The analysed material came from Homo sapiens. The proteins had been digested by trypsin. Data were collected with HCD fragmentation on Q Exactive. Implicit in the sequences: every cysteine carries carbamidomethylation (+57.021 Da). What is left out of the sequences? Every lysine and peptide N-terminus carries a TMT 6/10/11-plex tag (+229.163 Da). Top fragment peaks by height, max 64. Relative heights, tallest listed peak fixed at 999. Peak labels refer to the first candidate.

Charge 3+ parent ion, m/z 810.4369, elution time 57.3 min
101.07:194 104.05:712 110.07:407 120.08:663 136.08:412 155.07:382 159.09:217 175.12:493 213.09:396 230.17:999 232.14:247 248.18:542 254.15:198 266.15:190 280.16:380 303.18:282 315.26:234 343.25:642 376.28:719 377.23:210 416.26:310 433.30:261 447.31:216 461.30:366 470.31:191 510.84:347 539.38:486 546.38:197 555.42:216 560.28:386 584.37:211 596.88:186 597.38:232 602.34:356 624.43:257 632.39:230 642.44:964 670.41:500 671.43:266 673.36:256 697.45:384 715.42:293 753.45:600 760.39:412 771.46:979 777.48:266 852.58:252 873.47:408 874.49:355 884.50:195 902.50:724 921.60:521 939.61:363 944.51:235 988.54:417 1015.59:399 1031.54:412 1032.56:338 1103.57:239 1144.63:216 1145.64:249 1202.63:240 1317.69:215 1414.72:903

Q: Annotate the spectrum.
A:
  175.12 y_1
  232.14 y_2
  416.26 y_4
  602.34 y_5
  715.42 y_6
  988.54 y_8
  1103.57 y_9
  1202.63 y_10
  1414.72 y_12
  343.25 b_1
  539.38 b_3
  670.41 b_4
  771.46 b_5
  902.50 b_6
  1015.59 b_7
  753.45 b_5-H2O
  884.50 b_6-H2O
  315.26 a_1
  104.05 immonium M
  159.09 immonium W
  230.17 tag ion

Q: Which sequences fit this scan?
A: LPVMTMIPDVDCLLWAIGR
Estimated probability: 0.99
Runners-up: -